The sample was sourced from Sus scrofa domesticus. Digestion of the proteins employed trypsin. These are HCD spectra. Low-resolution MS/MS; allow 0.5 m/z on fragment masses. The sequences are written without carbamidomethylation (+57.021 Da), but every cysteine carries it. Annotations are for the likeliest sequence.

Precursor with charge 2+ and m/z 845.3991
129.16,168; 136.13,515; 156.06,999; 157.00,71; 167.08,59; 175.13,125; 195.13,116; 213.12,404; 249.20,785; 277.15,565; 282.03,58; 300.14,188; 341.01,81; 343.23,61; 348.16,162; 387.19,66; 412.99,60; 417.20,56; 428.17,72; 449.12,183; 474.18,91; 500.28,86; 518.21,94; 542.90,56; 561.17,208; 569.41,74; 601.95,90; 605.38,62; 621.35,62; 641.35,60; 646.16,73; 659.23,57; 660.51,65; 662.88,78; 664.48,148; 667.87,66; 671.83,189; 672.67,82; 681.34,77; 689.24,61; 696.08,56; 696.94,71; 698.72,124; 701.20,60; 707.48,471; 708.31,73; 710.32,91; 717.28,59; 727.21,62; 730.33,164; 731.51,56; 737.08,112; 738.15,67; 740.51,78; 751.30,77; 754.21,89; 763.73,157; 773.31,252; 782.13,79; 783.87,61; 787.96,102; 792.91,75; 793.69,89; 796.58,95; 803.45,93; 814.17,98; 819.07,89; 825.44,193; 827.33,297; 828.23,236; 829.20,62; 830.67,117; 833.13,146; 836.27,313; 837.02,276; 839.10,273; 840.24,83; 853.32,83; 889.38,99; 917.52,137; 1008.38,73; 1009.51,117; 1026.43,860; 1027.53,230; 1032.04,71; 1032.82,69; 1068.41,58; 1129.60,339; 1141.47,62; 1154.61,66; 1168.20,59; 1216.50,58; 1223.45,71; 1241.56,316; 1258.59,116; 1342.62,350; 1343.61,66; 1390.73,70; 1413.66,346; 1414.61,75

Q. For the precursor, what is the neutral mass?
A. 1688.784 Da, the result of (m/z minus 1.00728) times 2.

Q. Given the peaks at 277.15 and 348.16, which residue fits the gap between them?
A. Observed difference: 71.01. Matching residue: alanine (A). Residue mass: 71.04.

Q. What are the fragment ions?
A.
156.06,y1
195.13,y2-18
213.12,y2
249.20,a2
277.15,b2
282.03,y3-18
300.14,y3
348.16,b3
387.19,y4
449.12,b4
474.18,y5
518.21,b5-18
561.17,y6
621.35,y12^2
659.23,y7-17
664.48,b6
671.83,y13^2
707.48,y14^2
773.31,y8
836.27,precursor-18^2
917.52,b8
1008.38,y10-18
1009.51,y10-17
1026.43,y10
1027.53,y10+i
1129.60,b10
1154.61,y11
1216.50,b11
1223.45,y12-18
1241.56,y12
1342.62,y13
1343.61,y13+i
1390.73,b13
1413.66,y14
1414.61,y14+i

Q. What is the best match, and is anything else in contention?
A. YLATSQPRPDSSSSGH
Match confidence: 99%

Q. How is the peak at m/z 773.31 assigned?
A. The peak at m/z 773.31 comes from y8, that is, the last 8 residues (PDSSSSGH), charge 1+.

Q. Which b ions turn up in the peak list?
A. b2, b3, b4, b6, b8, b10, b11 and b13.